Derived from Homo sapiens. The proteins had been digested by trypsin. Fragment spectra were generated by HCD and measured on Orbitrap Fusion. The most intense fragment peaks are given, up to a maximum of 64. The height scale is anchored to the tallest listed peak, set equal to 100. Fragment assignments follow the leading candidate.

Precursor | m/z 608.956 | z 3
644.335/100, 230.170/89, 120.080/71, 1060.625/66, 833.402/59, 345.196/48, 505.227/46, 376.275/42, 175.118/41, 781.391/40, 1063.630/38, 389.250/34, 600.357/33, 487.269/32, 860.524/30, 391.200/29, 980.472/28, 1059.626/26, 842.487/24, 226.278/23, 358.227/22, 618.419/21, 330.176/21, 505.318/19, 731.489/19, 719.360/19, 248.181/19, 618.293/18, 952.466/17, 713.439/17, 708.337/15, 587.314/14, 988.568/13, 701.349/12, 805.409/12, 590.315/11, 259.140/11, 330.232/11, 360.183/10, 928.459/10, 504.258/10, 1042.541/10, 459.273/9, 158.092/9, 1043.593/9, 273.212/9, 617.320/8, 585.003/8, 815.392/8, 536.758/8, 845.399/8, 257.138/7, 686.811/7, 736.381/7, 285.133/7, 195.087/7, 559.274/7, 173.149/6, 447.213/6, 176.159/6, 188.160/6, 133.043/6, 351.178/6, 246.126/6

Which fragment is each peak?
175.118 y1 +R, 389.250 y3 +LT, 708.337 y6 +GM[Oxidation]D, 845.399 y7 +H, 345.196 b1 +[TMT6plex]-N[Deamidated], 505.227 b2 +C[Carbamidomethyl], 719.360 b4 +LT, 833.402 b5 +N, 980.472 b6 +F, 559.274 b7^2 +H, 158.092 y1-17, 259.140 y2-17, 587.314 y5-64, 644.335 y6-64, 781.391 y7-64, 928.459 y8-64, 701.349 b4-18, 815.392 b5-18, 590.315 a3, 805.409 a5, 120.080 imm(F), 133.043 imm(C(cam)), 230.170 tag ion

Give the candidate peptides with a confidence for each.
[TMT6plex]-N[Deamidated]C[Carbamidomethyl]LTNFHGM[Oxidation]DLTR (prob. 99%)